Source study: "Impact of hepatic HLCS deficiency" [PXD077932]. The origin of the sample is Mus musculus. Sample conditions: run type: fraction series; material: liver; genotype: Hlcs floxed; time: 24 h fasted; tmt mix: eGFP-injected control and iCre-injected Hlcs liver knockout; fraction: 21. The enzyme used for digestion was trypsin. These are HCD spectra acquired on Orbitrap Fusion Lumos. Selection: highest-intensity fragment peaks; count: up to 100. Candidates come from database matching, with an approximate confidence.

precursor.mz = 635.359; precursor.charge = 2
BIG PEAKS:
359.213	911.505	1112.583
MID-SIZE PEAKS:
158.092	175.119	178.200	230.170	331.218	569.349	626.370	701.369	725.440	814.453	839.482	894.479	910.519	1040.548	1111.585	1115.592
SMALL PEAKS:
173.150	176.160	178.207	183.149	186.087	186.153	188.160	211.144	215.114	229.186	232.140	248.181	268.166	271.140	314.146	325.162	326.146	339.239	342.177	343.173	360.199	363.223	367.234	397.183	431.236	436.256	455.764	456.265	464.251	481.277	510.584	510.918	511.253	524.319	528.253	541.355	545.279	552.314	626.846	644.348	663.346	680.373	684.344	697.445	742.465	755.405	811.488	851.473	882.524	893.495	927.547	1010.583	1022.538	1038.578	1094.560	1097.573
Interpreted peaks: 158.092 [y1-NH3], 175.119 [y1], 183.149 [internal PL-CO], 186.087 [internal NA], 211.144 [internal PL], 215.114 [y2-NH3], 230.170 [whole tag], 232.140 [y2], 268.166 [internal PLG], 271.140 [internal GVN], 314.146 [internal NAQ], 331.218 [a1], 342.177 [internal GVNA], 343.173 [y3-NH3], 359.213 [b1], 360.199 [y3], 367.234 [internal PLGV], 431.236 [y4], 456.265 [b2], 481.277 [internal PLGVN], 528.253 [y5-NH3], 541.355 [a3], 545.279 [y5], 552.314 [internal PLGVNA], 569.349 [b3], 626.370 [b4], 626.846 [parent-NH3(2+)], 644.348 [y6], 684.344 [y7-NH3], 697.445 [a5], 701.369 [y7], 725.440 [b5], 811.488 [a6], 814.453 [y8], 839.482 [b6], 882.524 [a7], 893.495 [b7-NH3], 894.479 [y9-NH3], 910.519 [b7], 911.505 [y9], 1010.583 [a8], 1038.578 [b8]
Rank 1: (+229.16)-EPLGVNAQGR
Confidence: 0.99
Alternatives: none
Theoretical neutral mass: 1268.7040 Da; Backbone bonds with an ion: 9 of 9; From protein: Cytoplasmic aconitate hydratase (Aco1, P28271); Residues: 573-582; Observed mass: 1268.703 Da; Residues the ladder does not order: none